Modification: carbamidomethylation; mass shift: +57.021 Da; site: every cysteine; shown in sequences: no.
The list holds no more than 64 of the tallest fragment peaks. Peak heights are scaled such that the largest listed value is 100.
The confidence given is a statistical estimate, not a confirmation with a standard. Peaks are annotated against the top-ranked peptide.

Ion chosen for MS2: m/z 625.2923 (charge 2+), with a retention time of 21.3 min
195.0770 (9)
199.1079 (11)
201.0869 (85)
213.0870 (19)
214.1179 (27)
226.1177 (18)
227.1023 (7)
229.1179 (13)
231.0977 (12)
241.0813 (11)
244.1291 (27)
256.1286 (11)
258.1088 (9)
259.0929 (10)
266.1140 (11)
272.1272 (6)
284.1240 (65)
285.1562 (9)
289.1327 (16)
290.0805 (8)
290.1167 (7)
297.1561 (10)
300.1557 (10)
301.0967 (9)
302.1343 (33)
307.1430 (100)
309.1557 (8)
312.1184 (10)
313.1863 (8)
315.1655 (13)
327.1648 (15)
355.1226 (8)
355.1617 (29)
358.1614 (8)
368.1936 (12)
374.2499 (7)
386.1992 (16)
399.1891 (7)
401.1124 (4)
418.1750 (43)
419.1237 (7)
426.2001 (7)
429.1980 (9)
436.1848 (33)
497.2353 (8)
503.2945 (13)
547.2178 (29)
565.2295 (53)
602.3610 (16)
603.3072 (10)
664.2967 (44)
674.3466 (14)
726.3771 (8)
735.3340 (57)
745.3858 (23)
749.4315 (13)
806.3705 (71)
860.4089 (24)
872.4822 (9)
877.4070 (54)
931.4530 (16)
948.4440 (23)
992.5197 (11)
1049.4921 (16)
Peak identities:
- 307.1430: y2
- 201.0869: b2
- 806.3705: y7
- 284.1240: b3-H2O
- 735.3340: y6
- 877.4070: y8
- 565.2295: y4
- 664.2967: y5
- 418.1750: y3-H2O
- 302.1343: b3
- 436.1848: y3
- 355.1617: b4-H2O
- 547.2178: y4-H2O
- 244.1291: TAA internal
- 214.1179: AAA internal
- 948.4440: y9
- 213.0870: ET-H2O internal
- 226.1177: TAA-H2O internal
- 289.1327: y2-H2O
- 1049.4921: y10
- 315.1655: TAAA internal
- 229.1179: VE internal
- 231.0977: ET internal
- 241.0813: EE-H2O internal
- 259.0929: EE internal
- 300.1557: AVE internal
- 285.1562: AAAA internal
- 429.1980: AVEE internal
- 497.2353: b6-H2O
- 358.1614: VEE internal
- 313.1863: AAAV internal
- 290.0805: EC internal
- 290.1167: y2-NH3
- 426.2001: b5-H2O
- 419.1237: EEC internal
- 401.1124: EEC-H2O internal
Top candidate: AETAAAAVEECK
Probability correct: 99%
Modified residues: only the fixed ones
Formula: C50H84N14O21S
Mass error: +3.5 ppm
Share of listed intensity explained: 75%
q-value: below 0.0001
Source protein: Orotidine 5'-phosphate decarboxylase (LMXM_16_0550, E9AQL3)
Taxon: Leishmania mexicana
Observed mass: 1248.570 Da

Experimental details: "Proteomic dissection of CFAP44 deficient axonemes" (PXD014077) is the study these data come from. Sampled organism(s): Leishmania mexicana MHOM/GT/2001/U1103. Promastigotes extracted with 1% octylglucoside, then 1M NaCl; flagellar skeletons purified by sucrose gradient centrifugation; FASP tryptic digestion; LC-MS/MS on Q Exactive; label-free quantitation (SINQ). The sample: strain: MHOM/GT/2001/U1103 Cas9 T7; material: flagellar skeletons (axonemes) of promastigotes; genotype: parental (Cas9 T7); extract: detergent- and salt-insoluble flagellar skeleton fraction. Cleavage enzyme: trypsin. Instrument: Q Exactive (fragmentation by HCD).